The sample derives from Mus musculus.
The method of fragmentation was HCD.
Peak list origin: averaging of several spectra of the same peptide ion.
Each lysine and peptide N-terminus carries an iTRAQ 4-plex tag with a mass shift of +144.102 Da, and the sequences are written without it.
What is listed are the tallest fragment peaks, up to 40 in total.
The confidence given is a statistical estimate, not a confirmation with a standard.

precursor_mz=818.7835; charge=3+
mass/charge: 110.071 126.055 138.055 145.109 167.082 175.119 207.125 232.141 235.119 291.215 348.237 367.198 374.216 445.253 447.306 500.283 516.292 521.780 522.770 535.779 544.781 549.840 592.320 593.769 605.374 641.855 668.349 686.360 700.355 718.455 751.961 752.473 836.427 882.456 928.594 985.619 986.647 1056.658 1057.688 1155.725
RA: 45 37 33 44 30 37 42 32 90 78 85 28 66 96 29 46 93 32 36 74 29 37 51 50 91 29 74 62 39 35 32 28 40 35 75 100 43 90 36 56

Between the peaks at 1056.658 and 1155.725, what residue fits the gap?
The interval measures 99.067 and matches valine (V), residue mass 99.068.

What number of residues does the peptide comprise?
A total of 23 residues.

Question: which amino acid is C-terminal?
Residue: lysine (K).

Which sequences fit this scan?
1. SAAAATS(+79.97)PAPHLVAGPLLGTVGK - fairly confident
2. SAAAAT(+79.97)SPAPHLVAGPLLGTVGK - doubtful
The site of the modification is ambiguous.

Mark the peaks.
* 985.619 = y9
* 445.253 = b4
* 516.292 = b5
* 605.374 = y5
* 1056.658 = y10
* 235.119 = internal-PH
* 348.237 = y2
* 291.215 = y1
* 928.594 = y8
* 374.216 = b3
* 686.360 = b7-H3PO4
* 1155.725 = y11
* 593.769 = b11^2
* 110.071 = imm H
* 145.109 = intact tag
* 207.125 = internal-PH-CO
* 718.455 = y6
* 232.141 = b1
* 751.961 = y14^2
* 544.781 = b11-H3PO4^2
* 447.306 = y3
* 752.473 = y14^2 M+1

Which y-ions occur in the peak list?
y1, y2, y3, y5, y6, y8, y9, y10, y11 and y14.

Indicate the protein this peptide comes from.
Protein capicua homolog (Cic, Q924A2), residues 1638 to 1660.